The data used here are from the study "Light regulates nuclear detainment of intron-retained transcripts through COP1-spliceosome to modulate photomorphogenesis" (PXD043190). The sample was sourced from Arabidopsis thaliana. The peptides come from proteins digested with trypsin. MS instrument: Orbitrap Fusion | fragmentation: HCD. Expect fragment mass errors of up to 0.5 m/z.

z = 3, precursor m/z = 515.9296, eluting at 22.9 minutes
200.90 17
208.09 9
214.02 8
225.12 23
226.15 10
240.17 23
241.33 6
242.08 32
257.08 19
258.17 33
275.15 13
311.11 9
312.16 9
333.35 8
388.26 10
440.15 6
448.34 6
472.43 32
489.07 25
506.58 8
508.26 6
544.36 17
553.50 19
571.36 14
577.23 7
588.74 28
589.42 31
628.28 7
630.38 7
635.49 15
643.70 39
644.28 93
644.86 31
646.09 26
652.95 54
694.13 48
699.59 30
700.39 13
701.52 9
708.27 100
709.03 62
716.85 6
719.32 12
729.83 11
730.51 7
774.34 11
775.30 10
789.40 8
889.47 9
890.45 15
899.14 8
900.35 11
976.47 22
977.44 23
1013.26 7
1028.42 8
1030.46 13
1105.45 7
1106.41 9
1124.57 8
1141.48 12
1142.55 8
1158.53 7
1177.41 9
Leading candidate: LQQAESDKEEIQK
Probability correct: 99%
Modified residues: none
Elemental formula: C64H108N18O26
Theoretical neutral mass: 1544.7682 Da
Mass error: -0.8 ppm
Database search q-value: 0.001
Observed mass: 1544.767 Da
Residues whose order the peaks leave open: Q12-K13
Fragment annotation:
m/z 214.02: a2
m/z 225.12: b2-NH3
m/z 242.08: b2
m/z 257.08: y2-H2O
m/z 275.15: y2
m/z 388.26: y3
m/z 489.07: y8++
m/z 544.36: y9-H2O++
m/z 553.50: y9++
m/z 588.74: y10++
m/z 628.28: y5-H2O
m/z 652.95: y11++
m/z 716.85: y12++
m/z 774.34: y6
m/z 889.47: y7
m/z 900.35: b8
m/z 976.47: y8
m/z 1105.45: y9